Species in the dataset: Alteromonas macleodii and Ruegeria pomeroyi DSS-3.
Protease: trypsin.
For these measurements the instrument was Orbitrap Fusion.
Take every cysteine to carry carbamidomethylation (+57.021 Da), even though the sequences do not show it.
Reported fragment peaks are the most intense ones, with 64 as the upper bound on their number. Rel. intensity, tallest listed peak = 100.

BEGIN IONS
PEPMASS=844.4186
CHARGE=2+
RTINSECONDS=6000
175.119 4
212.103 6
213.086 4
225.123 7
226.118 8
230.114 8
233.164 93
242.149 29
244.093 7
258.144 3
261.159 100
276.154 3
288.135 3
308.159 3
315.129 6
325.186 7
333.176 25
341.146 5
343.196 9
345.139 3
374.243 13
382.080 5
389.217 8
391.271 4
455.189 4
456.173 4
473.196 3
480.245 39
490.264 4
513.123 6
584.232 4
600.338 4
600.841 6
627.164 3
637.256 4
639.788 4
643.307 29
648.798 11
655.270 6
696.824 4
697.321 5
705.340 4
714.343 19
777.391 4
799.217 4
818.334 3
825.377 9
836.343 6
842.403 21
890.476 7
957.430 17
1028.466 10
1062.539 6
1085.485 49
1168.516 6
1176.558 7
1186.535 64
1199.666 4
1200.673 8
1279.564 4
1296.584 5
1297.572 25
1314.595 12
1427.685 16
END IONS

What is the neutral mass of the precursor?
Using (m/z − 1.00728) × 2, the mass is 1686.823 Da.

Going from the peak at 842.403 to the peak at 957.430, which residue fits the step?
Gap of 115.027 observed, consistent with residue mass 115.027 for aspartate (D).

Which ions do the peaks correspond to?
* 212.103 = internal-QT-H2O
* 230.114 = internal-QT
* 233.164 = a(2)
* 242.149 = internal-LQ
* 244.093 = internal-DQ
* 258.144 = y(2)-H2O
* 261.159 = b(2)
* 276.154 = y(2)
* 315.129 = internal-ADQ
* 325.186 = internal-LQT-H2O
* 333.176 = y(3)
* 343.196 = internal-LQT
* 345.139 = internal-TGAD
* 374.243 = b(3)
* 389.217 = internal-FLQ
* 480.245 = y(4)
* 490.264 = internal-FLQT
* 643.307 = y(5)
* 648.798 = y(12)-H2O^2
* 697.321 = y(6)-NH3
* 705.340 = y(13)-H2O^2
* 714.343 = y(6)
* 825.377 = y(7)-NH3
* 842.403 = y(7)
* 957.430 = y(8)
* 1028.466 = y(9)
* 1085.485 = y(10)
* 1168.516 = y(11)-H2O
* 1186.535 = y(11)
* 1296.584 = y(12)-H2O
* 1297.572 = y(12)-NH3
* 1314.595 = y(12)
* 1427.685 = y(13)

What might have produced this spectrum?
LFLQTGADQAYFGEK
Est. probability: 99%

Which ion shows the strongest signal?
It is b(2) at m/z 261.159: the first 2 residues (LF), charge 1+.

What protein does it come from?
Pantothenate synthetase (panC, Q5LWR2, Ruegeria pomeroyi), residues 137 to 151.